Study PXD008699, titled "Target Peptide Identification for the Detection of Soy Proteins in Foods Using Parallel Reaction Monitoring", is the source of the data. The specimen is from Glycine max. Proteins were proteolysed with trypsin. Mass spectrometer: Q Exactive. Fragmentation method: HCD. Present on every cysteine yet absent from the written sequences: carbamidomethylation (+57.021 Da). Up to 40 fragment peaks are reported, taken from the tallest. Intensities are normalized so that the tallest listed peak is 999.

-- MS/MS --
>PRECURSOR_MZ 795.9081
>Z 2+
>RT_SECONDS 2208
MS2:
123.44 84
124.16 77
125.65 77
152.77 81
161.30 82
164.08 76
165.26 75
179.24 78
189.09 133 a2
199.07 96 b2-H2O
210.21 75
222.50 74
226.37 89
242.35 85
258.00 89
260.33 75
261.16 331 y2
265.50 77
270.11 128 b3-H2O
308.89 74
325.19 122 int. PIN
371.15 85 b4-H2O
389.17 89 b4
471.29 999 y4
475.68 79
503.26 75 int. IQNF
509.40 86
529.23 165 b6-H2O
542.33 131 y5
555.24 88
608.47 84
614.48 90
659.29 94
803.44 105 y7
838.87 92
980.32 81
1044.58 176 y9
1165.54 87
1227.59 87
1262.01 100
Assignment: DTATSAIQNFAPINK
How sure: 90%
Theoretical neutral mass: 1589.8049 Da | Share of listed intensity explained: 54% | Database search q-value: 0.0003 | Precursor neutral mass: 1589.802 Da | Order not shown by the fragments: D1-T4, S5-A6, I7-Q8, N9-F10, P12-I13, N14-K15